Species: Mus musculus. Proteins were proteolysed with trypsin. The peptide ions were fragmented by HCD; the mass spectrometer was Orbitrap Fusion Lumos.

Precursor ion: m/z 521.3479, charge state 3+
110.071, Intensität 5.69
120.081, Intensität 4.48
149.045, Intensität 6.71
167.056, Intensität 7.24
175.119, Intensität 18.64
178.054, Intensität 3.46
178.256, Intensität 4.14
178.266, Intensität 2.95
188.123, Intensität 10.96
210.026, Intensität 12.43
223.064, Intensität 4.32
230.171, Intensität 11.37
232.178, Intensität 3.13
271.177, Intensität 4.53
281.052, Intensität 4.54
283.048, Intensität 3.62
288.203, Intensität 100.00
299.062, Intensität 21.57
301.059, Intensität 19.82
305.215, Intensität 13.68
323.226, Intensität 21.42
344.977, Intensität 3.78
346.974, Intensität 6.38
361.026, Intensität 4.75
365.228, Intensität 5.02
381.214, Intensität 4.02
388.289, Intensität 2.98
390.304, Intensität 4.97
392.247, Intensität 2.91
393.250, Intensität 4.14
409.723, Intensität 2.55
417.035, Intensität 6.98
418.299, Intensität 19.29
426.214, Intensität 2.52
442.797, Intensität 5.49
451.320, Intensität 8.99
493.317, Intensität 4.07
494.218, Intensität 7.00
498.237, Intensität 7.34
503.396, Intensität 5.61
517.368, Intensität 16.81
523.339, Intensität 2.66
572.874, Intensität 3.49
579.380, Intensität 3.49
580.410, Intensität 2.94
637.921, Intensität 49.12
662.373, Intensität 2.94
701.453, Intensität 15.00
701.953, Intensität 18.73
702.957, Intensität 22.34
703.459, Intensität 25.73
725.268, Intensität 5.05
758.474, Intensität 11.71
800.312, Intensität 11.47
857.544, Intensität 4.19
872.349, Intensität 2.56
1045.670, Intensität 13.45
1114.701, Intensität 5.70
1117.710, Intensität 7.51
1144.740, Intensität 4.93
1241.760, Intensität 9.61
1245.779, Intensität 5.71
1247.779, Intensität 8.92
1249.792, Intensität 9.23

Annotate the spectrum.
y1 (175.119), y2 (288.203), y6 (1045.670), y6++ (523.339), y7 (1144.740), y7++ (572.874), b1 (418.299), b2 (517.368), b5++ (580.410), b6++ (637.921), y2-NH3 (271.177), a1 (390.304), internal PIK[TMTpro]D (758.474), intact tag (305.215)

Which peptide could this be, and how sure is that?
- [TMTpro]-IVPIK[TMTpro]DIR [98%]

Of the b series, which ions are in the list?
b1, b2, b5 and b6.